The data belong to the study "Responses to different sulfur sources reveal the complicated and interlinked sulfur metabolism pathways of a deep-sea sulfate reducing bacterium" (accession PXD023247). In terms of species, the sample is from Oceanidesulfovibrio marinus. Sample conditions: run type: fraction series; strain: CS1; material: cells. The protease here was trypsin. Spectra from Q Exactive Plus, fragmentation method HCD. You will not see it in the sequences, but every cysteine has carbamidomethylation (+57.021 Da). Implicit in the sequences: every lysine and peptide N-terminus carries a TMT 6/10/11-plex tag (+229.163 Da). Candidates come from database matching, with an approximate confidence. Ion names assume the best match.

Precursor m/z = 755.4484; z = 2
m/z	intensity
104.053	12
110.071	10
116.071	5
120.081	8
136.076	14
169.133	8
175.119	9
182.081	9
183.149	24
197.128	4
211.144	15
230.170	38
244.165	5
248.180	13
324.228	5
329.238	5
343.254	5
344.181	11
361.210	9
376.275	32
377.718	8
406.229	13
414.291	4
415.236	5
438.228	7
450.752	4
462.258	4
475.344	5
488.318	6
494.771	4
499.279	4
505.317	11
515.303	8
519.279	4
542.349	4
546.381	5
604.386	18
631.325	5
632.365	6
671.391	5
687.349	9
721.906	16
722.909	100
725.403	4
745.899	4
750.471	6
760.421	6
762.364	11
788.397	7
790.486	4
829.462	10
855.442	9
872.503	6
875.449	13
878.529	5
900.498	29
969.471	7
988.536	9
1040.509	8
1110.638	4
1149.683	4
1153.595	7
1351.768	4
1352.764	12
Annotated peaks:
m/z 104.053: imm M
m/z 120.081: imm F
m/z 230.170: intact tag
m/z 361.210: b1
m/z 376.275: y1
m/z 462.258: b2
m/z 475.344: y2
m/z 519.279: b3
m/z 546.381: y3
m/z 632.365: b4
m/z 750.471: y5
m/z 760.421: b5
m/z 878.529: y6
m/z 1149.683: y9
First choice: MTGIQGFAVK
Posterior probability: 0.99
Other possibilities: none in contention
Mods: only the fixed ones | Chemical formula: C63[13C]8H118N14[15N]2O17S | Error: +2.1 ppm | Share of listed intensity explained: 22% | Bond coverage: 8 of 9 | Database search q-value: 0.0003 | Protein: Bacterioferritin (DQK91_04480, A0A6P1ZNE3) | Location: 36-45 | Cleavage: one end was not made by the enzyme | Residues the ladder does not order: G6-F7